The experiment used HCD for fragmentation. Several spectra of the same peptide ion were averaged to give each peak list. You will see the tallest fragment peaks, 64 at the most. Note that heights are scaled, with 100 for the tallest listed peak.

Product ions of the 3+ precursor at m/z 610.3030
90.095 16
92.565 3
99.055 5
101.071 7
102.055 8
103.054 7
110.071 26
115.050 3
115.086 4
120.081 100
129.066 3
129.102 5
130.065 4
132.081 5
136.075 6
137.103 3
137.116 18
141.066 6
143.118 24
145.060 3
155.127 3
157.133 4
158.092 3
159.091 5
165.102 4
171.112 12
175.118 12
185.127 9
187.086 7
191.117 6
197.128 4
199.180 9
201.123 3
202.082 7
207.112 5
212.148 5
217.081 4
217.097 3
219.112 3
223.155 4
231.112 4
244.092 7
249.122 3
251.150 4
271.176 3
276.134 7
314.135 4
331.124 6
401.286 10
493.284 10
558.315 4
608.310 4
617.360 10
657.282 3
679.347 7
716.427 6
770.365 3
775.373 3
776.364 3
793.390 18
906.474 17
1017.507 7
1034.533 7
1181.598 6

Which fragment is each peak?
- y1 +K[+8.0142], 155.127
- y2 +G, 212.148
- y4 +R[+10.0083]D, 493.284
- y5 +D, 608.310
- y6 +A, 679.347
- y7 +N, 793.390
- y8 +L, 906.474
- y9 +Q, 1034.533
- y10 +F, 1181.598
- b2 +VA, 171.112
- y1-H2O, 137.116
- y7-H2O, 775.373
- y7-NH3, 776.364
- y9-NH3, 1017.507
- a2, 143.118
- internal-GG, 115.050
- internal-SG, 145.060
- internal-AF-CO, 191.117
- internal-SGG, 202.082
- internal-AF, 219.112
- internal-GGE, 244.092
- internal-FQ, 276.134
- internal-SGGE, 331.124
- immonium Q, 101.071
- immonium E, 102.055
- immonium F, 120.081

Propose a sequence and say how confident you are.
VAFSGGEFQLNADR[+10.0083]DGK[+8.0142]
Match probability: 99%
Close rivals: none found